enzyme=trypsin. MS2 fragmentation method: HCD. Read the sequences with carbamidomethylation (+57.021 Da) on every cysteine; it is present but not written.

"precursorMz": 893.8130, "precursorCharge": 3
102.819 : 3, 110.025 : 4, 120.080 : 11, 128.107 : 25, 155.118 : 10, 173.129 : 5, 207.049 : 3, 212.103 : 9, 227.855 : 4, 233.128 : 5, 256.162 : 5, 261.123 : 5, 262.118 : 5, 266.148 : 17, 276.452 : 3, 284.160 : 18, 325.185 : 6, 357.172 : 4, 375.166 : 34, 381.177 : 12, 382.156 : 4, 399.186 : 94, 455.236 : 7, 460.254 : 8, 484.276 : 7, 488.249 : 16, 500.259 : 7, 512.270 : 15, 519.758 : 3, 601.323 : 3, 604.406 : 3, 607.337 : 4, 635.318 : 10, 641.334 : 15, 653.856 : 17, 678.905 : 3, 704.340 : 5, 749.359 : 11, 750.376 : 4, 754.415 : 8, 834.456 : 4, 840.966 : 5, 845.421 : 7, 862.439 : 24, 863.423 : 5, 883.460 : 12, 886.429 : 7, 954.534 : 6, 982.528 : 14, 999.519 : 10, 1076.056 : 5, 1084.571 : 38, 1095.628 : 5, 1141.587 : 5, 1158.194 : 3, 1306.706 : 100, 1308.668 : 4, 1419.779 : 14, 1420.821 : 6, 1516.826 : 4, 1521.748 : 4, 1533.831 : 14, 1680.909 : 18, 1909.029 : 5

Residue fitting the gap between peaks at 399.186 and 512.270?
A difference of 113.084 is observed; it matches leucine or isoleucine (L/I), residue mass 113.084.

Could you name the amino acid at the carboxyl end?
That is lysine (K).

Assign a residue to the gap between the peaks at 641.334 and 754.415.
The peaks are 113.081 apart, matching leucine or isoleucine (L/I) with residue mass 113.084.

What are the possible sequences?
[Acetyl]-LQDIPYNIFNLPNIVELSVGHNK
Certainty: 99%

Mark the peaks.
Imm-F (120.080) | a1 (128.107) | PN internal (212.103) | PY-CO internal (233.128) | a2 (256.162) | PY internal (261.123) | FN internal (262.118) | b2-H2O (266.148) | b2 (284.160) | NLP internal (325.185) | PYN internal (375.166) | b3-H2O (381.177) | b3-NH3 (382.156) | b3 (399.186) | y4 (455.236) | a4 (484.276) | IPYN internal (488.249) | b4 (512.270) | PYNIF internal (635.318) | y6 (641.334) | y12++ (653.856) | PYNIFN internal (749.359) | y7 (754.415) | y15++ (840.966) | y8 (883.460) | b7 (886.429) | y9 (982.528) | b8 (999.519) | y19-NH3++ (1076.056) | y19++ (1084.571) | y12 (1306.706) | y13 (1419.779) | y14-NH3 (1516.826) | y14 (1533.831) | y15 (1680.909)

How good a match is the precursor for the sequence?
Computed m/z 893.8095, giving +3.9 ppm error.

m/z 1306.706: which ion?
m/z 1306.706, ion y12, the last 12 residues (PNIVELSVGHNK), charge 1+.

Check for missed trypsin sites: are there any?
No site was missed.

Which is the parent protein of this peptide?
Osteomodulin (OMD, Q99983), residues 269 to 291.